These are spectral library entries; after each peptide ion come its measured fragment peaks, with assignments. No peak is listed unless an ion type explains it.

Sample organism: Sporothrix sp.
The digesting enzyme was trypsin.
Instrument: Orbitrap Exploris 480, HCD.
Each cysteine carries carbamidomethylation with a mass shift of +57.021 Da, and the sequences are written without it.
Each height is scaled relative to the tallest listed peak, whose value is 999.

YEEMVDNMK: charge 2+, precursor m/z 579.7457
129.102=331 = y1-H2O
130.086=113 = y1-NH3
136.076=999 = imm. Y
147.113=194 = y1
230.078=34 = int(DN)
241.084=30 = int(EE-H2O)
259.093=39 = int(EE)
261.091=30 = int(EM)
265.118=413 = a2
278.153=51 = y2
293.113=222 = b2
329.146=40 = int(VDN)
375.172=30 = y3-NH3
392.197=90 = y3
422.153=55 = b3
490.197=24 = y4-NH3
507.223=129 = y4
606.293=136 = y5
737.329=96 = y6
848.364=50 = y7-H2O
866.370=192 = y7
977.411=22 = y8-H2O
995.416=92 = y8
Estimated confidence: very high, 99%

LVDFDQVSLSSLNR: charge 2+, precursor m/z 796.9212
120.081=429 = imm. F
169.097=68 = int(VS-H2O)
173.129=87 = int(SL-CO)
175.120=284 = y1
183.113=58 = int(SL-H2O)
185.165=841 = a2
187.109=66 = int(VS)
200.140=105 = int(QV-CO)
201.124=123 = int(SL)
213.160=360 = b2
228.134=75 = int(QV)
235.109=198 = int(DF-CO)
244.094=60 = int(DQ)
263.104=133 = int(DF)
328.188=348 = b3
378.129=122 = int(DFD)
391.162=62 = int(FDQ)
457.245=81 = b4-H2O
489.279=111 = y4
506.190=87 = int(DFDQ)
576.312=267 = y5
590.285=67 = b5
689.400=155 = y6
759.408=61 = y7-NH3
776.427=999 = y7
875.494=440 = y8
986.532=115 = y9-NH3
1003.559=326 = y9
1101.551=79 = y10-NH3
1118.579=427 = y10
1265.648=187 = y11
1362.675=66 = y12-H2O
1363.644=60 = y12-NH3
1380.673=491 = y12
Estimated confidence: very high, 99%

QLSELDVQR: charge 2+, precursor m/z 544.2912
175.119=588 = y1
214.155=398 = a2
224.139=169 = b2-H2O
225.123=224 = b2-NH3
242.150=310 = b2
286.151=94 = y2-NH3
303.179=87 = y2
312.155=129 = b3-NH3
402.246=319 = y3
517.273=348 = y4
535.287=419 = precursor-H2O²⁺
630.358=568 = y5
759.398=186 = y6
828.426=92 = y7-H2O
846.435=999 = y7
Estimated confidence: very high, 99%

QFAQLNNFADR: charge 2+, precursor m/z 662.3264
120.081=910 = imm. F
158.093=185 = y1-NH3
175.119=999 = y1
248.139=479 = a2
258.125=243 = b2-H2O
259.107=150 = b2-NH3
276.135=190 = b2
290.148=100 = y2
347.173=359 = b3
361.183=178 = y3
458.208=89 = b4-NH3
508.252=146 = y4
622.297=235 = y5
653.323=428 = precursor-H2O²⁺
736.338=666 = y6
849.424=648 = y7
960.456=158 = y8-NH3
977.485=298 = y8
1048.519=819 = y9
1195.589=100 = y10
Estimated confidence: very high, 99%